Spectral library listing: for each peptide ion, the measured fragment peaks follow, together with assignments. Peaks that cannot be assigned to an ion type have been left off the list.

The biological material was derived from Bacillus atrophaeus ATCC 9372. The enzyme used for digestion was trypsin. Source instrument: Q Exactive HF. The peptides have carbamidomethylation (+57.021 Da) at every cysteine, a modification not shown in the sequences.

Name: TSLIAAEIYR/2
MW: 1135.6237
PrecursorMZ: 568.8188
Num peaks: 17
86.097 100 L/I immonium
112.087 5 R-NH3 immonium
136.076 11 Y immonium
143.080 6 int. AA
161.091 10 a2
171.076 6 b2-H2O
175.118 20 y1
189.087 10 b2
199.180 13 int. LI-CO
227.175 6 int. LI
284.160 29 b3-H2O
302.171 18 b3
580.309 7 y4
651.346 28 y5
722.382 87 y6
835.468 36 y7
948.548 12 y8
Certainty: 99%